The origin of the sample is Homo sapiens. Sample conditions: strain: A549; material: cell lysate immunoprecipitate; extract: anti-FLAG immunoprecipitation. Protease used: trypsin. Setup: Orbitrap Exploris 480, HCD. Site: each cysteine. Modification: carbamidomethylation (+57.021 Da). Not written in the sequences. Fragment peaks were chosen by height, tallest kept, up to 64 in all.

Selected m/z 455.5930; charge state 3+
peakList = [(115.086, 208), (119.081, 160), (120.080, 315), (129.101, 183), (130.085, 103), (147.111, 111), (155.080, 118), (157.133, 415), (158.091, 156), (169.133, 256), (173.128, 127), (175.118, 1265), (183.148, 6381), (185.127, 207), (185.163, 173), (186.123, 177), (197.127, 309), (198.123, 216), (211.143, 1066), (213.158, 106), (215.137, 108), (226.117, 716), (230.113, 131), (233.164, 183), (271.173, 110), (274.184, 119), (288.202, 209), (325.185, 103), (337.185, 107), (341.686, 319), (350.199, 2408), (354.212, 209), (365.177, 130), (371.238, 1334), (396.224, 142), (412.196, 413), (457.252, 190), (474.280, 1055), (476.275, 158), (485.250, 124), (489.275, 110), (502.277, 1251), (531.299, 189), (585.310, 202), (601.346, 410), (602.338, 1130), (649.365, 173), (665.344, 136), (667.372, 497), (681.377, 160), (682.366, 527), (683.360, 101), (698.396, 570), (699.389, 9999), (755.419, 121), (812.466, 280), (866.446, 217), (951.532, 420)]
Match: LATQLT[Dehydrated]GPVMPVR
Assignment confidence: high
Alternatives: none in contention
Mods: dehydration on T6
Calculated mass: 1363.7646 Da
Intensity explained: 23%
Bond coverage: 9 of 12
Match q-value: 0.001
Protein match: Large ribosomal subunit protein eL13 (RPL13, P26373)
Taxon: Homo sapiens
Neutral mass: 1363.757 Da
Stretches of unproven order: L1-A2, T3-Q4, L5-T6
Matched peaks:
a2	157.133
y1-NH3	158.091
y1	175.118
b2	185.127
y3 2+	186.123
y2	274.184
int QLT[Dehydrated]	325.185
int T[Dehydrated]GPV	337.185
y3-NH3	354.212
y3	371.238
b4-H2O	396.224
y9 2+	476.275
y4-NH3	485.250
y4	502.277
y10-H2O 2+	531.299
y5	601.346
b7-H2O	649.365
b7	667.372
y6-NH3	681.377
y6	698.396
y7	755.419
y9	951.532